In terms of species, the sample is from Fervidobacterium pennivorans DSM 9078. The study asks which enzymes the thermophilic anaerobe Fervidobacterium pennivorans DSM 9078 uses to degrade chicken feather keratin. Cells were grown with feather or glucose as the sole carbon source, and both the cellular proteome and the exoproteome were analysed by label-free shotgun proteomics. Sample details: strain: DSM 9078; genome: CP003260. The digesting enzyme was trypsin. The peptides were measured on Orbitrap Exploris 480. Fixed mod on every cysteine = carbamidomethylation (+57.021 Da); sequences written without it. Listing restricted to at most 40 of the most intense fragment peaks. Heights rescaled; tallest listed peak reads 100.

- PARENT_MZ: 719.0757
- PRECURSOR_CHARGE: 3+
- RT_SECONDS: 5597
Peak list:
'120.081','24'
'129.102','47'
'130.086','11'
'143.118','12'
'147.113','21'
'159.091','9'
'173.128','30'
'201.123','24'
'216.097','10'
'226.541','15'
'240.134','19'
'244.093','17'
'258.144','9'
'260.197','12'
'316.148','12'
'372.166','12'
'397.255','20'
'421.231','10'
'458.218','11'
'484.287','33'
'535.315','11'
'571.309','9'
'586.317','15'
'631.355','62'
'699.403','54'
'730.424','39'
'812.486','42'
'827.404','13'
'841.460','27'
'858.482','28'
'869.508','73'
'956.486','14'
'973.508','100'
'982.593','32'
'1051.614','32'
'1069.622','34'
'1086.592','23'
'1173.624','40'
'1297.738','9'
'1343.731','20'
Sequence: KLNTELIGLSIDQVFSHIK
Confidence in the match: 0.99
Alternative assignments: none
Monoisotopic mass: 2154.2049 Da; Intensity explained: 93%; Backbone bonds with an ion: 14 of 18; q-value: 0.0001; Protein: Peroxiredoxin (Ferpe_1805, H9UEB5); Order taken from the database: K1-E5
Identified fragments:
m/z 147.113: y1
m/z 260.197: y2
m/z 397.255: y3
m/z 484.287: y4
m/z 631.355: y5
m/z 730.424: y6
m/z 858.482: y7
m/z 973.508: y8
m/z 1086.592: y9
m/z 1173.624: y10
m/z 1343.731: y12
m/z 586.317: b5
m/z 699.403: b6
m/z 812.486: b7
m/z 869.508: b8
m/z 982.593: b9
m/z 1069.622: b10
m/z 535.315: b10++
m/z 1297.738: b12
m/z 129.102: y1-H2O
m/z 130.086: y1-NH3
m/z 841.460: y7-NH3
m/z 421.231: y7-NH3++
m/z 956.486: y8-NH3
m/z 1051.614: b10-H2O
m/z 173.128: internal LS-CO
m/z 201.123: internal LS
m/z 216.097: internal NT
m/z 240.134: internal GLS-H2O
m/z 244.093: internal DQ
m/z 258.144: internal GLS
m/z 316.148: internal SID
m/z 372.166: internal FSH
m/z 120.081: immonium F